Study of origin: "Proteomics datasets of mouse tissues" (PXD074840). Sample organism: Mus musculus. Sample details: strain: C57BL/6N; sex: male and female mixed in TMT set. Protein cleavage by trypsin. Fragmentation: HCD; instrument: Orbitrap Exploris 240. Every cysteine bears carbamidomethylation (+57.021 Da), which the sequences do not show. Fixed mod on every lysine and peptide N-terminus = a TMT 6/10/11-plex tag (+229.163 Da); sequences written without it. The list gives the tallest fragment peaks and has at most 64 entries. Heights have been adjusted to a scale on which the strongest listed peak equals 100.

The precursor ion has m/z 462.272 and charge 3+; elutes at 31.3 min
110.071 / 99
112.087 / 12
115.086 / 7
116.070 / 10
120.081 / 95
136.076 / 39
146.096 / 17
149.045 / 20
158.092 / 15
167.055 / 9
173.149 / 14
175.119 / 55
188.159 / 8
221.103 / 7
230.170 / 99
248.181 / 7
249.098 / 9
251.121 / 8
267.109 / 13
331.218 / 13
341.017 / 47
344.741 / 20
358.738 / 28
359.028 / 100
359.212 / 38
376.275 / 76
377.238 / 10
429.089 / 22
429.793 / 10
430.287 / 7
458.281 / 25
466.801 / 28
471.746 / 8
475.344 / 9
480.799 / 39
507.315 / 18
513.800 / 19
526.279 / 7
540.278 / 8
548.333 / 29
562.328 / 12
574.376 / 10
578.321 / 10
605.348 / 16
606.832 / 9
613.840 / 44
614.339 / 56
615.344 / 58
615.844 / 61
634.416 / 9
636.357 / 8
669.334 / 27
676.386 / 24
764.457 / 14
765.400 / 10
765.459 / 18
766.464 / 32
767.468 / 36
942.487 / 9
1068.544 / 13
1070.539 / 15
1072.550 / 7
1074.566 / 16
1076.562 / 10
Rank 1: EKPFYSR
Confidence in the match: highly likely, 95%
Calculated monoisotopic mass: 1383.7916 Da; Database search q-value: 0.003; Measured neutral mass: 1383.794 Da; Order taken from the database: P3-F4
Peak labels:
* 175.12 = y1
* 669.33 = y5
* 513.80 = y6 2+
* 359.21 = b1
* 358.74 = b2 2+
* 480.80 = b4 2+
* 562.33 = b5 2+
* 158.09 = y1-NH3
* 331.22 = a1
* 112.09 = immonium R-NH3
* 120.08 = immonium F
* 136.08 = immonium Y
* 230.17 = cleaved tag